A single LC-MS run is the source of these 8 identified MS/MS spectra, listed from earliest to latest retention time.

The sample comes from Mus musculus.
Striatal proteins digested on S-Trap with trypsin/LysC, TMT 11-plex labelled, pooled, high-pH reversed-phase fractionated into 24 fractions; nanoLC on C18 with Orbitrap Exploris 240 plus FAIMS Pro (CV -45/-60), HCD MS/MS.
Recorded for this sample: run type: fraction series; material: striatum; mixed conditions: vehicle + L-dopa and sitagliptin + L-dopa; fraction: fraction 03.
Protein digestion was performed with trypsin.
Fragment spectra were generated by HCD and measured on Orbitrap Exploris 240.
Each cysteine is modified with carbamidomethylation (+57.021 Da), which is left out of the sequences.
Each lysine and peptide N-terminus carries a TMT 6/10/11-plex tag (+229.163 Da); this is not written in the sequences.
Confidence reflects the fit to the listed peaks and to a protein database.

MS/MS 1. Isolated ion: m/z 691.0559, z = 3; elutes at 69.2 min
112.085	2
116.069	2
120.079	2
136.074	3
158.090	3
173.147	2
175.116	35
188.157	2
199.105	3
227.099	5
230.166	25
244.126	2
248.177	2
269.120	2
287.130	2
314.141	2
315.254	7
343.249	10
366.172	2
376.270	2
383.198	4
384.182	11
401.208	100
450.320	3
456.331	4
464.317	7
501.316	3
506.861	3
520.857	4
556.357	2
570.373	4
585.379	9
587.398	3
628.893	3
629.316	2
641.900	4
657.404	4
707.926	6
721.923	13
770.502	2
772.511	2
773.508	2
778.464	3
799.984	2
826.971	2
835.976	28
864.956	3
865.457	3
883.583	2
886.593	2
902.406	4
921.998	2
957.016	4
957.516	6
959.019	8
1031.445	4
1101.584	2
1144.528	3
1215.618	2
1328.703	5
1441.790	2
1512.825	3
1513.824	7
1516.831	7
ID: ILNKIESGELDPER
Confidence: 99%
Mass error: -12.9 ppm | Species: Mus musculus
Explained peaks: 401.208 y(3); 175.116 y(1); 835.976 b(11) 2+; 230.166 tag ion; 721.923 b(9) 2+; 384.182 y(3)-NH3; 343.249 b(1); 585.379 b(6) 2+; 464.317 b(4) 2+; 315.254 a(1); 227.099 int(PE); 902.406 y(8); 520.857 b(5) 2+; 657.404 b(8) 2+; 456.331 b(2); 383.198 y(3)-H2O; 570.373 b(3); 1031.445 y(9); 865.457 y(13) 2+ isotope; 199.105 int(PE-CO); 628.893 b(7) 2+; 778.464 b(10) 2+; 864.956 y(13) 2+; 158.090 y(1)-NH3; 1144.528 y(10); 629.316 y(5); 287.130 y(2)-NH3; 826.971 b(11)-H2O 2+; 112.085 immonium R-NH3

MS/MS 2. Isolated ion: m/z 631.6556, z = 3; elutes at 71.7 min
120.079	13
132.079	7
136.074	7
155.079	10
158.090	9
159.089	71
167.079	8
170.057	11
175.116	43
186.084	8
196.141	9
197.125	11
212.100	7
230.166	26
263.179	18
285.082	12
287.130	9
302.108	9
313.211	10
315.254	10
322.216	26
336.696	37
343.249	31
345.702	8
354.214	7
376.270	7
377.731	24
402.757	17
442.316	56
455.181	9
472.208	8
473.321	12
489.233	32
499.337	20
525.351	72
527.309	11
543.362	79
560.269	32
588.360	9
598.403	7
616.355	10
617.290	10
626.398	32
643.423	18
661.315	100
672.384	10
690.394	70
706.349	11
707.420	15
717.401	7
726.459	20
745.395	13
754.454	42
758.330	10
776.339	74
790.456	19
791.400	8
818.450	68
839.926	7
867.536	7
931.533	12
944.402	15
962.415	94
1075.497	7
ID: LVTM(ox)QIWDTAGQER
Confidence: 99%
Mass error: -11.4 ppm | Species: Mus musculus
Explained peaks: 661.315 y(6); 962.415 y(8); 543.362 b(3); 776.339 y(7); 525.351 b(3)-H2O; 159.089 immonium W; 690.394 b(4); 818.450 b(5); 442.316 b(2); 175.116 y(1); 754.454 b(5)-CH4SO; 489.233 y(4); 626.398 b(4)-CH4SO; 560.269 y(5); 343.249 b(1); 230.166 tag ion; 790.456 a(5); 944.402 y(8)-H2O; 931.533 b(6); 315.254 a(1); 672.384 b(4)-H2O; 758.330 y(7)-H2O; 302.108 int(WD); 158.090 y(1)-NH3; 287.130 y(2)-NH3; 186.084 int(GQ); 472.208 y(4)-NH3; 867.536 b(6)-CH4SO; 1075.497 y(9)

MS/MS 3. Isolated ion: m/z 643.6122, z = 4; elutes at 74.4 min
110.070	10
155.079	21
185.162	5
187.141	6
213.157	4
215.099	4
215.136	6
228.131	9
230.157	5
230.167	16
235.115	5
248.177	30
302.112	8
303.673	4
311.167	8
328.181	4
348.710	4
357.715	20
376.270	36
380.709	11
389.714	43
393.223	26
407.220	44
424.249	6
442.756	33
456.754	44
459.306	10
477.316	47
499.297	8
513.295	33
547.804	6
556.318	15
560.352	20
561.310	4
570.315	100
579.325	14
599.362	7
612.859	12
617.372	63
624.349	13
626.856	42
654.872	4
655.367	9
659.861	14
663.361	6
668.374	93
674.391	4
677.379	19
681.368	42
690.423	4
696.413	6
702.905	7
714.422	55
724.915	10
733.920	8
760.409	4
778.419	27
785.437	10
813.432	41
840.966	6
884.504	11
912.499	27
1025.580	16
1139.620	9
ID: VYSPHVLNLTLVDLPGM(ox)TK
Confidence: 98%
Mass error: -13.6 ppm | Species: Mus musculus
Explained peaks: 570.315 b(8) 2+; 668.374 b(10)-H2O 2+; 617.372 y(4)-CH4SO; 714.422 y(5)-CH4SO; 477.316 y(2); 456.754 b(6) 2+; 407.220 b(5) 2+; 389.714 y(5) 2+; 626.856 b(9) 2+; 681.368 y(4); 813.432 b(5); 376.270 y(1); 513.295 b(7) 2+; 912.499 b(6); 778.419 y(5); 155.079 int(PG); 357.715 y(5)-CH4SO 2+; 560.352 y(3)-CH4SO; 677.379 b(10) 2+; 1025.580 b(7); 230.167 tag ion; 579.325 b(3); 624.349 y(3); 884.504 a(6); 380.709 y(5)-H2O 2+; 724.915 b(11)-H2O 2+; 459.306 y(2)-H2O; 110.070 immonium H; 785.437 a(5); 1139.620 b(8); 228.131 int(LN); 302.112 int(PGM(ox)); 733.920 b(11) 2+; 840.966 b(13) 2+; 187.141 int(LT-CO); 663.361 y(4)-H2O; 215.136 int(LT); 235.115 int(PH); 185.162 int(VL-CO); 230.157 y(2)-H2O 2+; 561.310 b(8)-H2O 2+; 328.181 int(LVD); 760.409 y(5)-H2O; 213.157 int(VL); 215.099 int(VD); 303.673 y(3)-H2O 2+; 674.391 int(PHVLNL)

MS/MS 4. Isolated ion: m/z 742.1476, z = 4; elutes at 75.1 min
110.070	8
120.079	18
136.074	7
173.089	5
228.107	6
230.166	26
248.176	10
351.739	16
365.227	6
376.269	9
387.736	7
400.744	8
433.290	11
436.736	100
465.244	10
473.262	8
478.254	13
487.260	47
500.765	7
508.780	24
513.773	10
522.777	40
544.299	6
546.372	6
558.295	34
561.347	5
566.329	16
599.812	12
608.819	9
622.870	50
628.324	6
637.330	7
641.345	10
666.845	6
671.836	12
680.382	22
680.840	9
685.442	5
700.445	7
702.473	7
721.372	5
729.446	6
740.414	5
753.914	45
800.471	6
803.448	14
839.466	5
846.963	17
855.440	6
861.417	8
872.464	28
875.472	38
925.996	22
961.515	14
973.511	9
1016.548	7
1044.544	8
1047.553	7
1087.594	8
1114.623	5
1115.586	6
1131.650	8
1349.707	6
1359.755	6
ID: RGTGGVDTAATGSVFDISNLDRLGK
Confidence: 99%
Mass error: -14.2 ppm | Species: Mus musculus
Explained peaks: 436.736 b(7) 2+; 622.870 y(9) 2+; 487.260 b(8) 2+; 753.914 y(11) 2+; 522.777 b(9) 2+; 875.472 y(14) 2+; 558.295 b(10) 2+; 872.464 b(7); 230.166 tag ion; 925.996 y(15) 2+; 680.382 y(10) 2+; 120.079 immonium F; 846.963 y(13) 2+; 566.329 y(8) 2+; 351.739 y(4) 2+; 803.448 y(12) 2+; 961.515 y(16) 2+; 478.254 b(8)-H2O 2+; 599.812 b(11)-H2O 2+; 671.836 b(13)-H2O 2+; 433.290 y(2); 641.345 y(16) 3+; 513.773 b(9)-H2O 2+; 376.269 y(1); 680.840 b(13) 2+; 973.511 b(8); 608.819 b(11) 2+; 1087.594 a(10); 1044.544 b(9); 861.417 b(16) 2+; 1131.650 y(8); 1016.548 a(9); 637.330 b(12) 2+; 1047.553 y(18) 2+; 702.473 y(4); 855.440 b(7)-NH3; 800.471 y(5)-NH3; 628.324 b(12)-H2O 2+; 1359.755 y(10); 546.372 y(3); 1115.586 b(10); 740.414 b(6)-NH3; 721.372 b(14)-H2O 2+; 685.442 y(4)-NH3; 1114.623 y(8)-NH3; 173.089 int(TA)

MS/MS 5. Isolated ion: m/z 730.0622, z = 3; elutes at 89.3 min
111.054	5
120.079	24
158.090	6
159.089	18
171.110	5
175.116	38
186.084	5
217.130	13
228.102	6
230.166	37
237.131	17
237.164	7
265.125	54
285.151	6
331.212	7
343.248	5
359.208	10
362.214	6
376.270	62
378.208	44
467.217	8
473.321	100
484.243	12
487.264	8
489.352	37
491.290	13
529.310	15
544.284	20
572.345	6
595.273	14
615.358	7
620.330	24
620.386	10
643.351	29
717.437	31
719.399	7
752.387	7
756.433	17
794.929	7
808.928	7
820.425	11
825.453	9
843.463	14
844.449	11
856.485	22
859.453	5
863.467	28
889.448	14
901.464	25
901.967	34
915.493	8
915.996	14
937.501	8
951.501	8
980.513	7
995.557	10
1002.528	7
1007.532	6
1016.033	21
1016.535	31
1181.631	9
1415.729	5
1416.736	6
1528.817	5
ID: EQGVLSFWRGNLANVIR
Confidence: 90%
Mass error: -21.4 ppm | Species: Mus musculus
Explained peaks: 175.116 y(1); 230.166 tag ion; 901.967 b(14) 2+ isotope; 643.351 b(4); 901.464 b(14) 2+; 120.079 immonium F; 856.485 y(8); 544.284 b(3); 159.089 immonium W; 756.433 b(5); 915.996 y(16) 2+ isotope; 843.463 b(6); 844.449 b(13) 2+; 995.557 y(9)-NH3; 359.208 b(1); 1181.631 y(10)-NH3; 825.453 b(6)-H2O; 487.264 b(2); 915.493 y(16) 2+; 808.928 b(12) 2+; 615.358 a(4); 331.212 a(1); 752.387 b(11) 2+; 1416.736 y(12)-NH3 isotope; 572.345 y(5); 1007.532 b(16) 2+; 158.090 y(1)-NH3; 285.151 int(QGV); 1528.817 y(13)-NH3; 1415.729 y(12)-NH3

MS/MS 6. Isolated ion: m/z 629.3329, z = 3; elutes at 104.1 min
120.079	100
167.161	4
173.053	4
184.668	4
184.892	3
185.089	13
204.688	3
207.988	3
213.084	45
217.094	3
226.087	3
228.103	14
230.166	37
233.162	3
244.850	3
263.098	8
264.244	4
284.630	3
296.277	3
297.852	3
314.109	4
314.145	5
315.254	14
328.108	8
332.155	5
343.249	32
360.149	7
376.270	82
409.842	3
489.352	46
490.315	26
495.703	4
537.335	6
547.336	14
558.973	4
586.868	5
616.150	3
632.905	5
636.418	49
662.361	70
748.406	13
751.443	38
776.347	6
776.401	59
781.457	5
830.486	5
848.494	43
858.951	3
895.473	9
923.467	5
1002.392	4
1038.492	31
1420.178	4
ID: IFGDNFDPDFIK
Confidence: 99%
Mass error: -13.7 ppm | Species: Mus musculus
Explained peaks: 120.079 immonium F; 376.270 y(1); 662.361 b(4); 776.401 b(5); 636.418 y(3); 489.352 y(2); 213.084 int(DP); 848.494 y(5); 751.443 y(4); 230.166 tag ion; 343.249 b(1); 1038.492 b(7); 490.315 b(2); 315.254 a(1); 547.336 b(3); 748.406 a(5); 185.089 int(DP-CO); 895.473 a(6); 328.108 int(DPD); 263.098 int(FD); 360.149 int(FDP); 830.486 y(5)-H2O; 923.467 b(6); 173.053 int(GD)

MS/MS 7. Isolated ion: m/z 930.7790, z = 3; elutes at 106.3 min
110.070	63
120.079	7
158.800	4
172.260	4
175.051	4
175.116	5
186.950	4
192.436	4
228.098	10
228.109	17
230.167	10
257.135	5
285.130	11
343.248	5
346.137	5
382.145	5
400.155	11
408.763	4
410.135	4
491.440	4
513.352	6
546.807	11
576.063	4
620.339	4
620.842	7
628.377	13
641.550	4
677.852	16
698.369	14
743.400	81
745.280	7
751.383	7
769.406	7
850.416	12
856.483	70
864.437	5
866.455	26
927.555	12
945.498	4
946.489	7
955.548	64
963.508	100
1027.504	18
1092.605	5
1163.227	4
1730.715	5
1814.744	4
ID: LGIDDLVHFDFM(ox)DPPAPETLM(ox)R
Confidence: 99%
Mass error: -16.3 ppm | Species: Mus musculus
Explained peaks: 963.508 y(9)-CH4SO; 743.400 b(5); 856.483 b(6); 955.548 b(7); 110.070 immonium H; 866.455 y(8)-CH4SO; 1027.504 y(9); 677.852 b(10) 2+; 698.369 y(6)-CH4SO; 628.377 b(4); 927.555 a(7); 546.807 b(8) 2+; 285.130 int(HF); 400.155 int(HFD); 230.167 tag ion; 120.079 immonium F; 769.406 y(7)-CH4SO; 751.383 b(11) 2+; 513.352 b(3); 343.248 b(1); 257.135 int(HF-CO); 1092.605 b(8); 175.116 y(1); 620.339 b(9) 2+

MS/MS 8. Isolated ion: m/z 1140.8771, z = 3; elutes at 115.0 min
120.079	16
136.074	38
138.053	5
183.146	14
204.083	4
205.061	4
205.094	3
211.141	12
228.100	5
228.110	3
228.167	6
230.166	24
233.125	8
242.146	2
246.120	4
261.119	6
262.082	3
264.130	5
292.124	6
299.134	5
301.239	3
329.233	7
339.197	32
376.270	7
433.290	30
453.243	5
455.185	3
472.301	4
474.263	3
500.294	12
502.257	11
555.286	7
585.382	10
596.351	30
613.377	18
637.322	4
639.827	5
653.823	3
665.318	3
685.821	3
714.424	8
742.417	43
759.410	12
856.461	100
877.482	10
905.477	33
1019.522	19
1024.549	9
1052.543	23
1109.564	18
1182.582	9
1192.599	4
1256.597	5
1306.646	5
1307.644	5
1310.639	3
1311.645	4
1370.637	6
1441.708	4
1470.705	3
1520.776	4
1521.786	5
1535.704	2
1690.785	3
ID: VGNIEYFGM(ox)GGYYGFPLQYYPYYGK
Confidence: 99%
Mass error: -15.3 ppm | Species: Mus musculus
Explained peaks: 856.461 y(5); 742.417 b(5); 136.074 immonium Y; 905.477 b(6); 339.197 int(PLQ); 596.351 y(3); 433.290 y(2); 230.166 tag ion; 1052.543 b(7); 1019.522 y(6); 1109.564 b(8); 613.377 b(4); 120.079 immonium F; 183.146 int(PL-CO); 211.141 int(PL); 759.410 y(4); 500.294 b(3); 502.257 int(PLQY); 877.482 a(6); 585.382 a(4); 1024.549 a(7); 1182.582 y(7); 233.125 int(YP-CO); 714.424 a(5); 329.233 b(1); 376.270 y(1); 1370.637 b(11); 261.119 int(YP); 292.124 int(QY); 1521.786 y(10) isotope; 1256.597 b(9); 1307.644 b(11)-CH4SO isotope; 1306.646 b(11)-CH4SO; 264.130 int(QY-CO); 1311.645 y(8) isotope; 472.301 a(3); 1520.776 y(10); 205.061 int(GM(ox)); 1192.599 b(9)-CH4SO; 455.185 int(QYY); 665.318 int(PLQYY); 262.082 int(GM(ox)G); 301.239 a(1); 1310.639 y(8); 205.094 int(FG); 242.146 int(LQ)